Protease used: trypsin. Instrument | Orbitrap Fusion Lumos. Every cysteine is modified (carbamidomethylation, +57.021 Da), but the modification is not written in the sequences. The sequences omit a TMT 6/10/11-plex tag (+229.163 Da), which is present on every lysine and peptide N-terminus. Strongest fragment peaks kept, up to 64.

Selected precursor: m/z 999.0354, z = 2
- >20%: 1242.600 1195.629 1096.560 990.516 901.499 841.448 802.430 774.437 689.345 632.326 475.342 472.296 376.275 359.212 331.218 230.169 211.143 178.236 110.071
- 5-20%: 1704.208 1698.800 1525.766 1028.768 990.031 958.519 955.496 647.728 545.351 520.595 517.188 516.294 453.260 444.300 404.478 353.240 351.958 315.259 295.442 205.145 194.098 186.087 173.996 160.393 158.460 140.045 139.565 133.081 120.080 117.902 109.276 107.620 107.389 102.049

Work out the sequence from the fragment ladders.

The neutral mass of the precursor (m/z 999.0354, 2+) is 1996.056 Da.

y series, read from the C-terminus, starting from water plus a proton (19.018):
y1 376.275: +357.257 = K(+229.16)
y2 475.342: +99.067 = V
y? 1096.560: +621.218 = an unresolved gap
y? 1195.629: +99.069 = V
y? 1525.766: +330.137 = an unresolved gap
Subtracting the last y ion from MH+: 471.30 = maybe E + L/I, after taking off the terminal +229.16; order not shown

Stepping through the b ions from the N-terminus, beginning from a proton (1.007):
b1 359.212: +358.205 = E with the terminal +229.16
b2 472.296: +113.084 = L/I
b3 632.326: +160.030 = C(+57.02)
b4 689.345: +57.019 = G
b5 802.430: +113.085 = L/I
b6 901.499: +99.069 = V
b7 958.519: +57.020 = G

b 958.519 plus y 475.342 differs from the neutral mass plus two protons by 564.21 = an unresolved gap

Sequence with mass gaps: ELCGLVG<gap 564.21>VK. I and L are not distinguished.

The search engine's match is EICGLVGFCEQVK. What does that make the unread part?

564.21: FC[+57.0215]EQ, 564.200 by calculation
Peptide mass: 1996.053 Da (calculated).

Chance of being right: 0.99
Identified fragments:
- 120.08: imm. F
- 230.17: whole tag
- 331.22: a1
- 359.21: b1
- 376.28: y1
- 444.30: a2
- 472.30: b2
- 475.34: y2
- 632.33: b3
- 689.35: b4
- 774.44: a5
- 802.43: b5
- 901.50: b6
- 958.52: b7
- 990.03: prec-H2O 2+
- 990.52: prec-NH3 2+
- 1096.56: y7
- 1195.63: y8
- 1525.77: y11